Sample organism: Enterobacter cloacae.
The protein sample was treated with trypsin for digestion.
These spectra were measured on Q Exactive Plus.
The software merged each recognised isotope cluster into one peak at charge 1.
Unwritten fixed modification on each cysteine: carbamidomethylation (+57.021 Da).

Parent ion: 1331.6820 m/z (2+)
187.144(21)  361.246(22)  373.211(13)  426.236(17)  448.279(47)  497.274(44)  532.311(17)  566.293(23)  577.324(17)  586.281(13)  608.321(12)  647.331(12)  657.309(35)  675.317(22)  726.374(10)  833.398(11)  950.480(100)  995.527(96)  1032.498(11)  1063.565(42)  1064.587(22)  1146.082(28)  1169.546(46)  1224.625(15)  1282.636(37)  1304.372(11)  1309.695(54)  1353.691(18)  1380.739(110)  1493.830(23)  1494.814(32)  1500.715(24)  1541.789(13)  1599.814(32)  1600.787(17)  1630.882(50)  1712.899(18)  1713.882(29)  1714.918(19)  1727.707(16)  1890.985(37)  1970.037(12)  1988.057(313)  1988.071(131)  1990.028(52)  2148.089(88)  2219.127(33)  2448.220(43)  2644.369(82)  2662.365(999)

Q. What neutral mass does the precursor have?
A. It comes to 2661.349 Da, via (m/z − 1.00728) × 2.

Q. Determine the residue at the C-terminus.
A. It is lysine (K).

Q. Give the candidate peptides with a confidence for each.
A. TLGTAACPPYHIAFVIGGTSAESTLK
Confidence in the match: 0.99

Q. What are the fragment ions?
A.
- prec, 2662.365
- y19, 1988.057
- y14, 1380.739
- y10, 950.480
- y20, 2148.089
- y13, 1309.695
- y16, 1630.882
- y4, 448.279
- b11, 1169.546
- b6-H2O, 497.274
- y24, 2448.220
- y11, 1063.565
- b12, 1282.636
- y18, 1890.985
- b7-H2O, 657.309
- y21, 2219.127
- b15, 1599.814
- b14, 1500.715
- y15, 1493.830
- b7, 675.317
- y3, 361.246
- a2, 187.144
- b16, 1712.899
- y5, 577.324
- b5-H2O, 426.236
- y24^2, 1224.625
- b4, 373.211
- y19-H2O, 1970.037
- int. PPYHI, 608.321
- b10, 1032.498

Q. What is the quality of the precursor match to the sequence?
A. The calculated value is m/z 1331.6809, and the resulting error is +0.8 ppm.

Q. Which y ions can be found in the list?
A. y3, y4, y5, y10, y11, y13, y14, y15, y16, y18, y19, y20, y21 and y24.

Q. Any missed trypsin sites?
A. Missed sites: 0.